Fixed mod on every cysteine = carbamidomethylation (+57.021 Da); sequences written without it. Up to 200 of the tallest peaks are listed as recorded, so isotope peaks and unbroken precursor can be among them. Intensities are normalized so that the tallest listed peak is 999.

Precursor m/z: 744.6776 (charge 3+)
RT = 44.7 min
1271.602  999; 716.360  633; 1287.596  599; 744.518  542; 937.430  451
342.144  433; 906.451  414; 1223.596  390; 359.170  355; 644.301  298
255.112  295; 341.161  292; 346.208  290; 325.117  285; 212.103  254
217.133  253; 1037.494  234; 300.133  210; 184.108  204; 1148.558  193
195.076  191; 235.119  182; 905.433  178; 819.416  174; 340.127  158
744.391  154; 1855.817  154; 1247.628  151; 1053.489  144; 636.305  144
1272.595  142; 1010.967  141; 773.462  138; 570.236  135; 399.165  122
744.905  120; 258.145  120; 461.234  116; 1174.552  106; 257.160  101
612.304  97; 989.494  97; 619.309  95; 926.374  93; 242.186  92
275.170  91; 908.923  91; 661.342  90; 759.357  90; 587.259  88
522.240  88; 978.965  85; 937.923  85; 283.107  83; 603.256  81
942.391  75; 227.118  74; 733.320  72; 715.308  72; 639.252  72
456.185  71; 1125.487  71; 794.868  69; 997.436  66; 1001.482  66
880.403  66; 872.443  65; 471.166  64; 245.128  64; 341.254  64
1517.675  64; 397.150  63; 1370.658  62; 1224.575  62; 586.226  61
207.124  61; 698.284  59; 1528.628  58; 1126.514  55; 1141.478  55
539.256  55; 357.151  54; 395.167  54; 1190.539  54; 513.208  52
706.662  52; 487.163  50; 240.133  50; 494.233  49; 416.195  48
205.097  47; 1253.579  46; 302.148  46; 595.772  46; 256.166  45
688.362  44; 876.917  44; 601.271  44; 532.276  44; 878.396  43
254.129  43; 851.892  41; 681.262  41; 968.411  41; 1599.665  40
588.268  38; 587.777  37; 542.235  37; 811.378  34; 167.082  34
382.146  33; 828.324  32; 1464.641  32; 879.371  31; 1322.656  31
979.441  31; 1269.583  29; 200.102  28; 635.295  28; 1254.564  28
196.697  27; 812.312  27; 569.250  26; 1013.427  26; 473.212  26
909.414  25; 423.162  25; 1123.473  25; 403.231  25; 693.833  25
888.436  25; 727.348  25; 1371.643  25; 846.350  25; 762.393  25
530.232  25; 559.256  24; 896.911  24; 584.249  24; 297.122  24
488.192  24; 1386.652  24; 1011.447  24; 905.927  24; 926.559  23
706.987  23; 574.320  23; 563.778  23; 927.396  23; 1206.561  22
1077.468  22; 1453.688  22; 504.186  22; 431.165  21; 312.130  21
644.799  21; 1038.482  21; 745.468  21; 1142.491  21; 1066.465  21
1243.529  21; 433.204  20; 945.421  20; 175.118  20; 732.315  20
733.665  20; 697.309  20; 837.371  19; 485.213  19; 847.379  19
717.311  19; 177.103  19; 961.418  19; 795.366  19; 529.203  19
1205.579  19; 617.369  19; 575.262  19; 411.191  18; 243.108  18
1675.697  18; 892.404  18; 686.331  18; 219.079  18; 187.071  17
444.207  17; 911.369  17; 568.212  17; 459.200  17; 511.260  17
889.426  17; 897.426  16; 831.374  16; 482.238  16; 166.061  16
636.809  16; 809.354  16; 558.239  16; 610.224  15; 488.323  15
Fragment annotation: y2 +QK at 275.170; y3 +A at 346.208; y4 +D at 461.234; y5 +L at 574.320; y6 +S at 661.342; y7 +T at 762.393; y8 +G at 819.416; y9 +S at 906.451; y10 +M at 1037.494; y11 +H at 1174.552; y11^2+ at 587.777; y12 +P at 1271.602; y12^2+ at 636.305; y13 +V at 1370.658; y14^2+ +M[Oxidation] at 759.357; y15^2+ +A at 794.868; y16^2+ +N at 851.892; y17^2+ +G at 880.403; y18^2+ +G at 908.923; y19^2+ +G at 937.430; y20^2+ +F at 1010.967; y21^3+ +P at 706.662; b2 +NP at 212.103; b3 +F at 359.170; b4 +G at 416.195; b5 +G at 473.212; b6 +G at 530.232; b8 +NA at 715.308; b10 +M[Oxidation]V at 961.418; b20^2+ at 979.441; y2-18 at 257.160; y2-17 at 258.145; y4-17 at 444.207; y9-18 at 888.436; y9-17 at 889.426; y12-18 at 1253.579; y12-17 at 1254.564; y18-64^2+ at 876.917; y19-18 at 1855.817; y19-64^2+ at 905.433; y20-64^2+ at 978.965; b2-17 at 195.076; b3-18 at 341.161; b3-17 at 342.144; b4-17 at 399.165; b5-17 at 456.185; b6-17 at 513.208; b8-18 at 697.309; b8-17 at 698.284; a2 at 184.108; internal-FG-28 at 177.103; internal-DA at 187.071; internal-AQ at 200.102; internal-FG at 205.097; internal-PH-28 at 207.124; internal-PF-28 at 217.133; internal-AM[Oxidation] at 219.079; internal-PH at 235.119; internal-GNA at 243.108; internal-PF at 245.128; internal-PFG at 302.148; y12^2+ M+1 at 636.809; y15^2+ M+1 at 795.366; y19-64^2+ M+1 at 905.927; y12 M+1 at 1272.595
Best hit: NPFGGGNAM[Oxidation]VPHMSGTSLDAQK
Conf.: medium, 70%
Close rivals: NPFGGGNAMVPHM[Oxidation]SGTSLDAQK [very low, 30%]
Positional isomers that this scan does not fully resolve.
Probably mixed in: LKVFEGVPPPYDK, charge 2, m/z 744.91; its peaks: b2 at 242.186; b3 at 341.254; b4 at 488.323; b5 at 617.369; y5 at 619.309; y6 at 716.360; y8 at 872.443; y10 at 1148.558; y11 at 1247.628

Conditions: The sample derives from Sordaria macrospora. Protease used: trypsin.